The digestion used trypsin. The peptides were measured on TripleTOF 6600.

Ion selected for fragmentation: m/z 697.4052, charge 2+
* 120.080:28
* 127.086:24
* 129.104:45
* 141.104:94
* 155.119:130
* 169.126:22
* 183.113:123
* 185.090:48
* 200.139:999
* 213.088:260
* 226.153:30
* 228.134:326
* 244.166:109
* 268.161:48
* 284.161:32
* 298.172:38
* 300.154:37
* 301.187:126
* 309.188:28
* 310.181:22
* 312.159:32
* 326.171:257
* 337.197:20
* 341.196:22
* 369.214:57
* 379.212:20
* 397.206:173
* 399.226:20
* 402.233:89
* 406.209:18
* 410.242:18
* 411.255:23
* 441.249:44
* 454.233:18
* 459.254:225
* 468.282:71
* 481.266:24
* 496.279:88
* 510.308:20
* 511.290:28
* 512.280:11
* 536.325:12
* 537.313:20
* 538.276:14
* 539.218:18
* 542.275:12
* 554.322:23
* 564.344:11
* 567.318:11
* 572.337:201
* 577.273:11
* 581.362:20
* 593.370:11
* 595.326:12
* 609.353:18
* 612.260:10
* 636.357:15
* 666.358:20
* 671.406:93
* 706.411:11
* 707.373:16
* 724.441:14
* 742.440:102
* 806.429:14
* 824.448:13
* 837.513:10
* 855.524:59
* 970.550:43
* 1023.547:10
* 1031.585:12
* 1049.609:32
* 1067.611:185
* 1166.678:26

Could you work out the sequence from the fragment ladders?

Precursor: m/z 697.4052; charge: 2+; neutral mass: 1392.796 Da.

y-ion ladder, read starting at the C-terminus, from H2O plus a proton (19.018):
y2 244.166: +225.148 = a mass that would fit K + P
y3 301.187: +57.021 = G
y4 402.233: +101.046 = T
y5 459.254: +57.021 = G
y6 572.337: +113.083 = L/I
y7 671.406: +99.069 = V
y8 742.440: +71.034 = A
y9 855.524: +113.084 = L/I
y10 970.550: +115.026 = D
y11 1067.611: +97.061 = P
y12 1166.678: +99.067 = V
From the final y ion to the whole peptide (MH+): 227.13 = a mass that would fit A + R, or L/I + N, or Q + V

Sequence with mass gaps: [227.13]VPDLAVLGTG[225.148]. Each L may be isoleucine.

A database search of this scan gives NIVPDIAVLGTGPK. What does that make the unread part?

227.13: NI, 227.127 by calculation
225.148: PK, 225.148 by calculation
Whole peptide: calculated 1392.798 Da, measured 1392.796.

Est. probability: 99%
Peaks accounted for: y1-H2O 129.104; internal PD-CO 185.090; a2 200.139; internal PD 213.088; y2-H2O 226.153; b2 228.134; y2 244.166; y3-NH3 284.161; internal DIA 300.154; y3 301.187; b3-H2O 309.188; b3-NH3 310.181; internal PDI 326.171; internal PDIA 397.206; y4 402.233; y5-H2O 441.249; y5 459.254; y6-H2O 554.322; y6 572.337; y7 671.406; y8-H2O 724.441; y8 742.440; y9-H2O 837.513; y9 855.524; y10 970.550; y11-H2O 1049.609; y11 1067.611; y12 1166.678